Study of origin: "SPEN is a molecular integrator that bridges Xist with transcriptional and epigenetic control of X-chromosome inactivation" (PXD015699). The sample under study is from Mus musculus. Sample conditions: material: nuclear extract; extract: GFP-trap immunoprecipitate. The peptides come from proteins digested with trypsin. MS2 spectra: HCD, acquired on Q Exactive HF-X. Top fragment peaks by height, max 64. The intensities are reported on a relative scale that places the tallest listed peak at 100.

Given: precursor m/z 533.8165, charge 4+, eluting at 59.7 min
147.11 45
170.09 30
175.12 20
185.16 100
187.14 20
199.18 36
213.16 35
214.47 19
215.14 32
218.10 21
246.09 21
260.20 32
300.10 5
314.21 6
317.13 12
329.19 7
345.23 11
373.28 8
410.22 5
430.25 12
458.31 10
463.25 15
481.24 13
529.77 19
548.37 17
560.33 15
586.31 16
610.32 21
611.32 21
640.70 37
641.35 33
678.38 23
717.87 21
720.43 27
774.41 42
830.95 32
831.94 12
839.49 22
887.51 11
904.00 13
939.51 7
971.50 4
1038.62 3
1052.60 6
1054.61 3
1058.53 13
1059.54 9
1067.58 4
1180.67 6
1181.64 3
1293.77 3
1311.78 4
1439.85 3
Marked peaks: y1 at 147.11, y2 at 260.20, y3 at 373.28, y3^2+ at 187.14, y10^2+ at 548.37, y13 at 1439.85, y13^2+ at 720.43, y15^2+ at 839.49, y16^2+ at 904.00, y17^3+ at 640.70, b2 at 213.16, b14^2+ at 774.41, a2 at 185.16, int LETH at 481.24
First choice: VLLETHQSELRPGSVLLLK
Reliability: 0.99
Alternatives: nothing close
Mods: none | Molecular formula: C96H166N26O28 | Theoretical neutral mass: 2131.2365 Da | Error: +0.2 ppm | Explained intensity: 43% | Backbone bonds with an ion: 9 of 18 | Protein's organism: Mus musculus | Measured neutral mass: 2131.237 Da